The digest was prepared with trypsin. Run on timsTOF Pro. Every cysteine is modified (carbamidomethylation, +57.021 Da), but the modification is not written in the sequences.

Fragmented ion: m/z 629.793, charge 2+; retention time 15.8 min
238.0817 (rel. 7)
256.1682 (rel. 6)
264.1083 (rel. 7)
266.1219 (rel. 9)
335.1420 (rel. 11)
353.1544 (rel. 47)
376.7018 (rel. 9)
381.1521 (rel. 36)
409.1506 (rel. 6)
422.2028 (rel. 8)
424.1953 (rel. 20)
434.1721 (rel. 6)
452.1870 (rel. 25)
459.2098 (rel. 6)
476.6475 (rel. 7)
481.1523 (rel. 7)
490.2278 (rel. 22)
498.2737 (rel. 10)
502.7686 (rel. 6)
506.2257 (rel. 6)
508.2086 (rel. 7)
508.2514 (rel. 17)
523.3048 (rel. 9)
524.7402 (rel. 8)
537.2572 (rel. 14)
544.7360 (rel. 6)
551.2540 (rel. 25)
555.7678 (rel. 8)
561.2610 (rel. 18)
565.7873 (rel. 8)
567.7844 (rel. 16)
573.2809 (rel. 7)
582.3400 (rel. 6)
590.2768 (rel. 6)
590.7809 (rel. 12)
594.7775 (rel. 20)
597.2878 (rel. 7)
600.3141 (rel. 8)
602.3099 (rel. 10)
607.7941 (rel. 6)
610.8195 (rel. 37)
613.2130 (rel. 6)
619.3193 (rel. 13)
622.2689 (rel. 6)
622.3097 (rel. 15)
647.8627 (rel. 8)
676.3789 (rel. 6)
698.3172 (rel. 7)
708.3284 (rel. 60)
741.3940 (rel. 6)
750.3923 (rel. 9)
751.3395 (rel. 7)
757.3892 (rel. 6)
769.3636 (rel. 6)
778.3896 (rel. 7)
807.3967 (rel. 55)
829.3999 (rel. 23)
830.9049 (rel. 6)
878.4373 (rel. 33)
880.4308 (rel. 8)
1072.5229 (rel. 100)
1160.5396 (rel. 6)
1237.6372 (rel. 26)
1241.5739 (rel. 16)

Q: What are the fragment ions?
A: 266.1219: int GHA, 353.1544: a4, 381.1521: b4, 424.1953: a5, 434.1721: b5-H2O, 452.1870: b5, 490.2278: y4, 508.2514: y9^2, 551.2540: b6, 561.2610: y5, 698.3172: b7, 708.3284: y6, 751.3395: b8-H2O, 769.3636: b8, 807.3967: y7, 878.4373: y8, 1072.5229: y10

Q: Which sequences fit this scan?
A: ADGHAVFAGEER (prob. 99%)

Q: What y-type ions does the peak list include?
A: y4, y5, y6, y7, y8, y9 and y10.

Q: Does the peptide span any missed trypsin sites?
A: None present.

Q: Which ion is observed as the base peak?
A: Peak m/z 1072.5229 -> y10: the last 10 residues (GHAVFAGEER), charge 1+.